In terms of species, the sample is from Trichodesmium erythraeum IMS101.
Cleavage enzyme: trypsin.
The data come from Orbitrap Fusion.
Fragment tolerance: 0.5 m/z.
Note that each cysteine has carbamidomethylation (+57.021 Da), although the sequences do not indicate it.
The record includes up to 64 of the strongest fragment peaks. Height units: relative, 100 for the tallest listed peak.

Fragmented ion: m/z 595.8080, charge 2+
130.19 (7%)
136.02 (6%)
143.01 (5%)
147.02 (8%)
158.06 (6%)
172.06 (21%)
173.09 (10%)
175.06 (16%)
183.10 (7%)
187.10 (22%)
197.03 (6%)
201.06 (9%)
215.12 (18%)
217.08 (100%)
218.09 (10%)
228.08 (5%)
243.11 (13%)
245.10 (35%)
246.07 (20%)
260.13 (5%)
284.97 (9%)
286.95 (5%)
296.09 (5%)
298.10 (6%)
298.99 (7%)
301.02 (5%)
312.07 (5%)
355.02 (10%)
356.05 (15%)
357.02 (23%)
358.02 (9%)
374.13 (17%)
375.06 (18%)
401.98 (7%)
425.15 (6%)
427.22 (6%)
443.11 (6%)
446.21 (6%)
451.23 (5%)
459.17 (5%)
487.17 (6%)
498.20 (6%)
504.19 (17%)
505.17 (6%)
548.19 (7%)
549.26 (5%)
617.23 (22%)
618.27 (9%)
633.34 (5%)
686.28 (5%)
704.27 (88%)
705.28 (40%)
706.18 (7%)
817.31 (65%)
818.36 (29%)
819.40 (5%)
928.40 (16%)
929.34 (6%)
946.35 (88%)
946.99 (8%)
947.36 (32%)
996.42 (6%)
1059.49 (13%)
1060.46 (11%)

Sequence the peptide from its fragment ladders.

The 2+ precursor at m/z 595.8080 corresponds to a neutral mass of 1189.601 Da.

y-ion series, C-terminus onward, starting at 19.018 (water plus a proton):
y1 175.06: +156.04 = R
y2 246.07: +71.01 = A
y3 375.06: +128.99 = E
y4 504.19: +129.13 = E
y5 617.23: +113.04 = L/I
y6 704.27: +87.04 = S
y7 817.31: +113.04 = L/I
y8 946.35: +129.04 = E
y9 1059.49: +113.14 = L/I
Subtract the last y ion from the whole peptide (MH+): 131.12 = M

From a start of one proton (1.007), the b ions read from the N-terminal end:
b2 245.10: +244.09 = a gap that could be D + E, or F + P, or L/I + M, or M(+15.99) + P
b3 374.13: +129.03 = E

The spectrum is assigned to MLEISLEEAR, calculated mass 1189.601 Da. The mass differences alone cannot distinguish L from I.

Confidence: firm
Fragment matches:
ion	m/z
y1	175.06
y2	246.07
y3	375.06
y4	504.19
y5	617.23
y6	704.27
y7	817.31
y8	946.35
y9	1059.49
b2	245.10
b3	374.13
y1-NH3	158.06
y2-H2O	228.08
y6-H2O	686.28
y8-H2O	928.40
b3-H2O	356.05
a2	217.08
a4	459.17
y3-H2O or b3-NH3	357.02
y4 iso1	505.17
y5 iso1	618.27
y6 iso1	705.28
y7 iso1	818.36